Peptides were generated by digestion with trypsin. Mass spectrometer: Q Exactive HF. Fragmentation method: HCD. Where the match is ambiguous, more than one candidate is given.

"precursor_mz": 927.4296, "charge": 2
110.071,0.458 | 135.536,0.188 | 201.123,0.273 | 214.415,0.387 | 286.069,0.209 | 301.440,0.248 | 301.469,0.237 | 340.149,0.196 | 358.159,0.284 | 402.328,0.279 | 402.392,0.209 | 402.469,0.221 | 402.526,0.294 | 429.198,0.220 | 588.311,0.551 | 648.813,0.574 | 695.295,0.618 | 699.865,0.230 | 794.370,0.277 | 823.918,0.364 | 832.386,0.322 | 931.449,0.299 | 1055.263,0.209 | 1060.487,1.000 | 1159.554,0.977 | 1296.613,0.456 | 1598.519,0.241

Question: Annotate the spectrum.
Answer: 110.071 immonium H; 201.123 a2; 340.149 b3-H2O; 358.159 b3; 429.198 b4; 588.311 y5; 648.813 y11^2+; 695.295 b6; 794.370 b7; 832.386 y7; 931.449 y8; 1060.487 y9; 1159.554 y10; 1296.613 y11

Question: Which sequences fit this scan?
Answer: DLEAEHVEVEDTTPNR
Match probability: 0.99

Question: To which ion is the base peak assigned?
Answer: The peak at m/z 1060.487 is the ion y9, which here means the last 9 residues (EVEDTTPNR), charge 1+.